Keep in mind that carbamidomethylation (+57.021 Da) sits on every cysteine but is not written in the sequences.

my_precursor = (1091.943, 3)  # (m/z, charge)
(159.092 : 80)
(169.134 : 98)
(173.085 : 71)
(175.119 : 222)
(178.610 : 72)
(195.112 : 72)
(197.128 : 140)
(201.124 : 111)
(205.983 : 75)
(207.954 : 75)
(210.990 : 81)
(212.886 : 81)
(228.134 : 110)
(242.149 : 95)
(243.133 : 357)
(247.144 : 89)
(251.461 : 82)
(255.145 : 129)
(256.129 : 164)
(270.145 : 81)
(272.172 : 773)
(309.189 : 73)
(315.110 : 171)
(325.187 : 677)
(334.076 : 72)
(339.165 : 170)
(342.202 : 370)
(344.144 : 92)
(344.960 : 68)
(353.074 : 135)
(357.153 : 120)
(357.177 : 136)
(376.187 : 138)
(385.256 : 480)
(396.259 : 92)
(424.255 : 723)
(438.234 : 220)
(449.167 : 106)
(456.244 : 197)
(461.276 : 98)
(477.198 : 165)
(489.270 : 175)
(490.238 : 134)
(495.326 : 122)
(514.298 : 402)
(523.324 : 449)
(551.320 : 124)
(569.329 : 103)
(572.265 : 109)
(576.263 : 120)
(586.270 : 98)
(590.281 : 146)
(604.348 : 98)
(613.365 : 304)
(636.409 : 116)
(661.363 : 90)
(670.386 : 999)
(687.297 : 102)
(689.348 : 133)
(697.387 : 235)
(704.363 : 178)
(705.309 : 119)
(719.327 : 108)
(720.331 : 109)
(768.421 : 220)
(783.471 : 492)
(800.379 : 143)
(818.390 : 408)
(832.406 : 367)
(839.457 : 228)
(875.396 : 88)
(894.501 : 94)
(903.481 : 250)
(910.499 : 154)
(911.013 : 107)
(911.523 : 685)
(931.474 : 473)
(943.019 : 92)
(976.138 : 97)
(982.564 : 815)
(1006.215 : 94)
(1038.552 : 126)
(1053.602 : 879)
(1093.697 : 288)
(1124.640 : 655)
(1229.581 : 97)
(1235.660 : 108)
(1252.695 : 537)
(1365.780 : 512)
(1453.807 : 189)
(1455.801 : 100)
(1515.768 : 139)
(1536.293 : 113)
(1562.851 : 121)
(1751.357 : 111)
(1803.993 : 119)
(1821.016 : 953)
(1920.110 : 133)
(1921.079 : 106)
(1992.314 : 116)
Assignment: IEVFVDDIPVQVVPGTTVLQAAAQIGVEIPR
Confidence in the match: firm, 99%
Alternative assignments: nothing close
Modified residues: none
Theoretical neutral mass: 3272.8020 Da
Bond coverage: 19 of 30
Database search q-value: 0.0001
Measured neutral mass: 3272.807 Da
Peak assignments:
670.386,y6
1821.016,y18
1053.602,y10
982.564,y9
272.172,y2
424.255,PVQV internal
911.523,y8
325.187,PVQ internal
1124.640,y11
1252.695,y12
1365.780,y13
783.471,y7
385.256,y3
931.474,b8
523.324,PVQVV internal
818.390,b7
514.298,y4
342.202,b3
243.133,b2
613.365,y5
903.481,a8
175.119,y1
456.244,PGTTV internal
489.270,b4
477.198,FVDD internal
256.129,PGT internal
800.379,b7-H2O
197.128,PV internal
376.187,EVF internal
357.177,PGTT internal
255.145,y2-NH3
1803.993,y18-NH3
201.124,TV internal
228.134,VQ internal
1235.660,y12-NH3
911.013,y18^2
569.329,PGTTVL internal
169.134,PV-CO internal
461.276,a4
242.149,LQ internal
894.501,y8-NH3
344.144,DDI internal
247.144,VF internal

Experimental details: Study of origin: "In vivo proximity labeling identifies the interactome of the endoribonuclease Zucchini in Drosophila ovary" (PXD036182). The biological material was derived from Drosophila melanogaster. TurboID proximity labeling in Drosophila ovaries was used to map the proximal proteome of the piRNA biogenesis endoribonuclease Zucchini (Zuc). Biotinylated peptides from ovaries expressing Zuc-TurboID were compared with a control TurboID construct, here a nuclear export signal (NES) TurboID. Conditions of this sample: material: ovary; genotype: transgenic Zucchini-TurboID; treatment: bait: Zucchini-TurboID; extract: streptavidin-enriched biotinylated peptides. Proteolysis was carried out with trypsin. Mass spectrometer Orbitrap Eclipse, fragmentation HCD.